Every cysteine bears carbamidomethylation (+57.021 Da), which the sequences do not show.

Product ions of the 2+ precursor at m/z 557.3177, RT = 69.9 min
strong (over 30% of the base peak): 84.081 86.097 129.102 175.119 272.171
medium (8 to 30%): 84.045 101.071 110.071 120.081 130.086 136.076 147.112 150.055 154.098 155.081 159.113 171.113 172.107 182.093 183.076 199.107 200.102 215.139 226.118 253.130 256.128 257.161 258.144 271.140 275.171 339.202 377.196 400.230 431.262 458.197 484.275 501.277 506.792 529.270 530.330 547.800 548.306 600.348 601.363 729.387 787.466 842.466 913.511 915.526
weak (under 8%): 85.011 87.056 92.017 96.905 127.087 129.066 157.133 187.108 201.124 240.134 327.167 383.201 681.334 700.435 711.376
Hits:
1. TPGASVAVGVQK (confidence 99%)
Formula: C48H84N14O16
Calculated monoisotopic mass: 1112.6190 Da
Precursor mass error: +1.7 ppm
Intensity explained: 31%
Cleavages seen: 10 of 11
Observed mass: 1112.621 Da
Termini: one end was not made by the enzyme
Explained peaks: [(84.045, "imm(Q-NH3)"), (84.081, "imm(K-NH3)"), (101.071, "imm(Q)"), (129.102, "y1-H2O"), (130.086, "y1-NH3"), (147.112, "y1"), (171.113, "a2"), (199.107, "b2"), (256.128, "b3"), (257.161, "y2-H2O"), (258.144, "y2-NH3"), (275.171, "y2"), (327.167, "b4"), (431.262, "y4"), (506.792, "y11++"), (530.330, "y5"), (548.306, "prec-H2O++"), (601.363, "y6"), (700.435, "y7"), (787.466, "y8"), (915.526, "y10")]

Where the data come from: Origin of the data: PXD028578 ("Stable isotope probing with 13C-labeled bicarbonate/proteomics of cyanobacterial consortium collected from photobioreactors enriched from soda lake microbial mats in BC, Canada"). The analysed material came from Phormidium sp. OSCR. Cell pellets lysed in SDT buffer with bead beating and heating; FASP tryptic digestion; nanoLC on 50 cm PepMap C18 column, 260 min gradient, Q Exactive Plus Orbitrap; 13C/12C of peptides by Calis-p. Conditions of this sample: material: cell pellet; treatment: 13C-bicarbonate (2% 13C); setting: stirred photobioreactor, 16:8 h light:dark. The peptides come from proteins digested with trypsin. The technique used to fragment the peptides was HCD.